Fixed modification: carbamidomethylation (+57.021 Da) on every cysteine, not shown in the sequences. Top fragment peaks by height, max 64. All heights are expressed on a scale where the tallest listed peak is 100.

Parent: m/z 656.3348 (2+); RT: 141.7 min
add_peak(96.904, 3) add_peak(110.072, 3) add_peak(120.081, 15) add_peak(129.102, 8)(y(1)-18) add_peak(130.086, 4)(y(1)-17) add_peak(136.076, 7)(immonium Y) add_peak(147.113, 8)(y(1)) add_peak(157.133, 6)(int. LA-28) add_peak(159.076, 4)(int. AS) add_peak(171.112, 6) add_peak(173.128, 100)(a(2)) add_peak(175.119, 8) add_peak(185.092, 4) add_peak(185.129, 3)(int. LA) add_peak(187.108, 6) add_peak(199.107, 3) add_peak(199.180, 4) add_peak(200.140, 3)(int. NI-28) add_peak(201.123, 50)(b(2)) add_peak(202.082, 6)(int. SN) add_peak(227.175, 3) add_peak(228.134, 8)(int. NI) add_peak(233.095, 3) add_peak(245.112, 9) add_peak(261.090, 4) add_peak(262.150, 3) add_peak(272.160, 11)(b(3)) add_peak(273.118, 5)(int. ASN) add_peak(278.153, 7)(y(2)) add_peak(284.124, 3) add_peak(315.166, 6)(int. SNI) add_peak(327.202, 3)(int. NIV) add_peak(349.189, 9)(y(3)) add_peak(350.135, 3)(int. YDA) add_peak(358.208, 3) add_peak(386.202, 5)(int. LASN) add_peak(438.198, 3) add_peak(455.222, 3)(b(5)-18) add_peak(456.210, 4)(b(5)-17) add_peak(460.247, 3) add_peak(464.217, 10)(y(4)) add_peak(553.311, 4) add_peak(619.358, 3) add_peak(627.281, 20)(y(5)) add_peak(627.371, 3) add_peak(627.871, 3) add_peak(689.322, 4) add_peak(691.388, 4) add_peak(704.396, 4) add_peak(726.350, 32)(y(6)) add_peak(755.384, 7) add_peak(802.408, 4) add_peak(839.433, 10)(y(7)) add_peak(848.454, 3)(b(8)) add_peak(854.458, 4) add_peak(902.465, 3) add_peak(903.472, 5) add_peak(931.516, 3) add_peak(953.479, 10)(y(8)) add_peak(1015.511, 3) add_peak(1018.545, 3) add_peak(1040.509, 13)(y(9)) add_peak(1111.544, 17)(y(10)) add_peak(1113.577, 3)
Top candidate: SLASNIVYDAMK, near certain
Modified residues: none
Calculated monoisotopic mass: 1310.6540 Da
Precursor mass error: +0.8 ppm
Matched intensity: 72%
Neutral mass: 1310.655 Da

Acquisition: Cell pellets lysed in SDT buffer with bead beating and heating; FASP tryptic digestion; nanoLC on 50 cm PepMap C18 column, 260 min gradient, Q Exactive Plus Orbitrap; 13C/12C of peptides by Calis-p. Conditions of this sample: organism: cyanobacterial consortium (Candidatus Phormidium alkaliphilum with heterotrophic bacteria); material: cell pellet; treatment: 13C-bicarbonate (2% 13C); setting: stirred photobioreactor, 16:8 h light:dark. enzyme=trypsin. Peptides were fragmented with HCD.